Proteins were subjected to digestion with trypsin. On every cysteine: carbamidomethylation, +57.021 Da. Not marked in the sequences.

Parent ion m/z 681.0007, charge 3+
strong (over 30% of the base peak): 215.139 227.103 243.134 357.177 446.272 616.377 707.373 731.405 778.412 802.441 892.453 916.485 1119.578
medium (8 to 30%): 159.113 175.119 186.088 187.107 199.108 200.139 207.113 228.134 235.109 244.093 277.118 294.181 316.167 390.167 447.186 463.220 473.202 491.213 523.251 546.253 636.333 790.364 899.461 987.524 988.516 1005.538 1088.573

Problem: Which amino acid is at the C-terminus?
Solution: R (arginine).

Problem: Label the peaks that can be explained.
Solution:
175.12: y(1)
446.27: y(4)
616.38: y(6)
731.41: y(7)
802.44: y(8)
916.49: y(9)
987.52: y(10)
1088.57: y(11)
187.11: b(2)
463.22: b(4)
790.36: b(7)
899.46: y(9)-NH3
316.17: b(3)-H2O
546.25: b(5)-H2O
159.11: a(2)
186.09: internal AN
199.11: internal TP
207.11: internal SF-CO
215.14: internal TL
227.10: internal PE
228.13: internal GIG
235.11: internal SF
244.09: internal ADG
277.12: internal FE
390.17: internal PEY
491.21: internal TPEY

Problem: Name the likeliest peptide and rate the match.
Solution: VSFETPEYTANADGIGTLR, secure, 99%
Another precursor seems to contribute: IENLNAALNDFK (2+, m/z 681.36): b(2) 243.13, y(2) 294.18, b(3) 357.18, y(4) 523.25, y(5) 636.33, y(6) 707.37, y(7) 778.41, y(8) 892.45, y(9) 1005.54, y(10) 1119.58